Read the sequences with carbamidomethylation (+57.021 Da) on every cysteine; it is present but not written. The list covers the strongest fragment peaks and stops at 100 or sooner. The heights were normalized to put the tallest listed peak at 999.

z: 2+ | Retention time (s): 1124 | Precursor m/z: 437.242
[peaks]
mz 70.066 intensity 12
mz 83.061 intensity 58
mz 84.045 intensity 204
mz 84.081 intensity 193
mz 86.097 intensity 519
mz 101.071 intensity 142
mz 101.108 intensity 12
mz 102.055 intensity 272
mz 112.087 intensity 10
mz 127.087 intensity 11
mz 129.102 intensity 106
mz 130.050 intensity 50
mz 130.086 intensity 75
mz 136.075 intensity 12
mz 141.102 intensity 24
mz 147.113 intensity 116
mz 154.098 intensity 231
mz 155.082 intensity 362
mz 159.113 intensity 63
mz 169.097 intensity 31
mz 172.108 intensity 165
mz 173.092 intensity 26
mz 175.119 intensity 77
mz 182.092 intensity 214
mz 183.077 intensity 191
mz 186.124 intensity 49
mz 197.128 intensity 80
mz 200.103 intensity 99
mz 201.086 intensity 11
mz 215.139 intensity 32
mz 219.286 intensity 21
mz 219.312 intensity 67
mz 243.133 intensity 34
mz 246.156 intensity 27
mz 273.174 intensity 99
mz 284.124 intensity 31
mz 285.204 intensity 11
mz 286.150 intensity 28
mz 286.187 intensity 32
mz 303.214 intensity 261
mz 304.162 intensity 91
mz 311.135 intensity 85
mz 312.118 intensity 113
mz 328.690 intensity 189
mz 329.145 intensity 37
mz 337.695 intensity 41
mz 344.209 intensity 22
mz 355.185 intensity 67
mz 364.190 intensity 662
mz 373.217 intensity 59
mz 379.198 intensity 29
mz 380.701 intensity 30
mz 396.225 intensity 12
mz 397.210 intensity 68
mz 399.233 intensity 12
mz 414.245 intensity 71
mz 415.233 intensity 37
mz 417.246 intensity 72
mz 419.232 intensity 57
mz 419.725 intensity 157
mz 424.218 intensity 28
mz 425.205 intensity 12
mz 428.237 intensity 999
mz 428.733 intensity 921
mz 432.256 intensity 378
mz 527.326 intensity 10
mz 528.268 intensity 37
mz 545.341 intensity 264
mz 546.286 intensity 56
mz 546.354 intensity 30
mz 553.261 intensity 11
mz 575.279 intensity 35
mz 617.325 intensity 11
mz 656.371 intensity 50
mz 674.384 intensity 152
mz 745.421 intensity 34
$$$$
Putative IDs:
* QAEIERK (prob. 99%)
Modified residues: none; Calculated monoisotopic mass: 872.4716 Da; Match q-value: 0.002; Order not fixed by the main ion series: none
Peak labels: 428.237 is prec-H2O²⁺; 428.733 is prec-NH3²⁺; 364.190 is b6²⁺; 86.097 is imm(L/I); 432.256 is y3; 102.055 is imm(E); 545.341 is y4; 303.214 is y2; 182.092 is b2-H2O; 84.045 is imm(E-H2O); 84.081 is imm(K-NH3); 183.077 is b2-NH3; 328.690 is y5-H2O²⁺; 172.108 is a2; 674.384 is y5; 101.071 is a1; 147.113 is y1; 312.118 is b3-NH3; 129.102 is y1-H2O; 200.103 is b2; 273.174 is y4²⁺; 311.135 is b3-H2O; 130.086 is y1-NH3; 414.245 is y3-H2O; 355.185 is b6-H2O²⁺; 373.217 is y6²⁺; 656.371 is y5-H2O; 337.695 is y5²⁺; 329.145 is b3; 415.233 is y3-NH3; 745.421 is y6; 243.133 is internal EI; 286.187 is y2-NH3; 215.139 is internal EI-CO; 286.150 is internal ER; 424.218 is b4-H2O; 173.092 is internal AE-CO; 399.233 is internal IER; 425.205 is b4-NH3; 101.108 is imm(K); 201.086 is internal AE; 285.204 is y2-H2O; 553.261 is b5-H2O; 527.326 is y4-H2O; 112.087 is imm(R-NH3)

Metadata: Species of origin: Drosophila melanogaster. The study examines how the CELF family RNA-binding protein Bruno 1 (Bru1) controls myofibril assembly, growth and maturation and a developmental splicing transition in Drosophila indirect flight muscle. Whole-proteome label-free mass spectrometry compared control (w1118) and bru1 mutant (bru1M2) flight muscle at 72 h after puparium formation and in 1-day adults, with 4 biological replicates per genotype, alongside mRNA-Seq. Recorded for this sample: material: flight muscle. Digestion of the proteins employed trypsin. Acquisition details: instrument Q Exactive HF, fragmentation HCD.